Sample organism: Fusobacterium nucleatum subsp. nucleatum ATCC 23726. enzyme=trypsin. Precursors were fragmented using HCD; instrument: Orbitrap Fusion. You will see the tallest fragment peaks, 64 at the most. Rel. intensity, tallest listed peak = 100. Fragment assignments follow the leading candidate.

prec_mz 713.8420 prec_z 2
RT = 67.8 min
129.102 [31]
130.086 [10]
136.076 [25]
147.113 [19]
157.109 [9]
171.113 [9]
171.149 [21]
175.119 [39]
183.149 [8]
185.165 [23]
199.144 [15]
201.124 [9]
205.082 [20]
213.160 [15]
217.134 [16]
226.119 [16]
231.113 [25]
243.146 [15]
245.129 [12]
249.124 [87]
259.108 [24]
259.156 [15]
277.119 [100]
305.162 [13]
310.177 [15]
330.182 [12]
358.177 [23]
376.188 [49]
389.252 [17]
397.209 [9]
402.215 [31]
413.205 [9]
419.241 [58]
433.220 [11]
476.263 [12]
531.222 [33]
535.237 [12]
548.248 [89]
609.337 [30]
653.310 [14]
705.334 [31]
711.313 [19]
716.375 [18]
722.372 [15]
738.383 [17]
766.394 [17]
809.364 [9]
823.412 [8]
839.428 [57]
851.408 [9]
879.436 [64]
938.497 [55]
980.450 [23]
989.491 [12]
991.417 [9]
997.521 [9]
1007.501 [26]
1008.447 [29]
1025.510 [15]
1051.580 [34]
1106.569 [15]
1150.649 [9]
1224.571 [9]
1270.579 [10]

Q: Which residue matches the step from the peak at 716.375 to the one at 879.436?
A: Difference 163.061, in line with tyrosine (Y) (residue mass 163.063).

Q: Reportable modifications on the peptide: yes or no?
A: None.

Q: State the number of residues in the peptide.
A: The peptide has 11 residues.

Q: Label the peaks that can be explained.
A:
y1 +R 175.119
y3 +PF 419.241
y6 +PAE 716.375
y7 +Y 879.436
y10 +FED 1270.579
b3 +RFE 433.220
b4 +D 548.248
b5 +Y 711.313
b8 +PAE 1008.447
y1-H2O 157.109
y2-NH3 305.162
y3-NH3 402.215
b4-NH3 531.222
b8-NH3 991.417
a8 980.450
prec-NH3 2+ 705.334
Y immonium 136.076

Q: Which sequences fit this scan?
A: RFEDYPAEPFR (confidence 99%)
Likely co-fragmented peptide: EFVIVTEGYNKK (2+, m/z 713.88): y1 147.113, b2 277.119, b3 376.188, y3 389.252, y5 609.337, y6 738.383, y7 839.428, y8 938.497, y9 1051.580, y10 1150.649